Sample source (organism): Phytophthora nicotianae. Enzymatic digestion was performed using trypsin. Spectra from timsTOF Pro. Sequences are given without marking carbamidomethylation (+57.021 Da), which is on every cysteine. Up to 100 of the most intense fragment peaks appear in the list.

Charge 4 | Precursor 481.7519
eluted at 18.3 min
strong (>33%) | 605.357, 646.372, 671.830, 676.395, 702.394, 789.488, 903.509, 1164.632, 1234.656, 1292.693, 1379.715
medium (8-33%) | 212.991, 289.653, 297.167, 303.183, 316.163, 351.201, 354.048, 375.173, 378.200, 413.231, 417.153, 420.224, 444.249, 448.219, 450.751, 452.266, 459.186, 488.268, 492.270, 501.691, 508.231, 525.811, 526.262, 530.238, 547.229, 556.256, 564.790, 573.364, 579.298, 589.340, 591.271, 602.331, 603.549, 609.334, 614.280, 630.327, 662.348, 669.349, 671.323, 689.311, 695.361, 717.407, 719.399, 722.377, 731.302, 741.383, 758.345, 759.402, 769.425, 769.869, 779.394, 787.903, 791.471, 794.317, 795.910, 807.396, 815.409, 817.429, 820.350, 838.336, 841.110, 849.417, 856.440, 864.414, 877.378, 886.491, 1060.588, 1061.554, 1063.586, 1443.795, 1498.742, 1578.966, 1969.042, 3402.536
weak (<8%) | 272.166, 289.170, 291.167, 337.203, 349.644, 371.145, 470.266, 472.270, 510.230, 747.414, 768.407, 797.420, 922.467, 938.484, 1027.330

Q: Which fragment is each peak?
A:
492.270: y_4
605.357: y_5 +L
303.183: y_5(2+)
676.395: y_6 +A
789.488: y_7 +L
903.509: y_8 +N
452.266: y_8(2+)
1164.632: y_10 +NF
1292.693: y_12 +GA
1379.715: y_13 +S
795.910: y_16(2+) +GGP
448.219: b_5
886.491: y_8-17
316.163: b_3-18
671.323: b_8-18
420.224: a_5

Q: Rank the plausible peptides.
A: VYAGGPSGANFNLALHHAK
Conf.: secure

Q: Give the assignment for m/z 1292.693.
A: The peak at m/z 1292.693 is the ion y_12, which here means the last 12 residues (GANFNLALHHAK), charge 1+.

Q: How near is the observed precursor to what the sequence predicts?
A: m/z (calc) = 481.7511; error = +1.7 ppm.